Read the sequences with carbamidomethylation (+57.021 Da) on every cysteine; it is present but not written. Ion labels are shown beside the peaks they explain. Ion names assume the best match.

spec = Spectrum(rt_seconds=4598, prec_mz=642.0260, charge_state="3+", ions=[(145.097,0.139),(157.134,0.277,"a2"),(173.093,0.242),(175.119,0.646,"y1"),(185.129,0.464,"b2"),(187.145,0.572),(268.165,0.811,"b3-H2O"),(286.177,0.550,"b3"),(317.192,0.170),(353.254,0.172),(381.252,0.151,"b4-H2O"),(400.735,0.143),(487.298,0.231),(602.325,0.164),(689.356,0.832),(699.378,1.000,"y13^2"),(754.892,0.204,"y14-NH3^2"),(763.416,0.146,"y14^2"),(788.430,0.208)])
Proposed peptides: {"LATIQPSIANDVRGELAR": "90%"}
Modified residues: none; Theoretical neutral mass: 1923.0538 Da; Error: +1.2 ppm; Intensity explained: 60%; Backbone bonds with an ion: 5 of 17; Order not shown by the fragments: L1-A2, P6-A17
Likely co-fragmented peptide: ATLGIHAPMATAVSDVAAAR [z=3] - b2 173.093, y3 317.192, y5 487.298, y6 602.325, y7 689.356, y8 788.430

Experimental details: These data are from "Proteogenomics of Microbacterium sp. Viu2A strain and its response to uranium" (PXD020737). Source organism: Microbacterium sp. Experimental condition: strain: Viu2A. Proteins were proteolysed with trypsin. Instrument of acquisition: Q Exactive HF.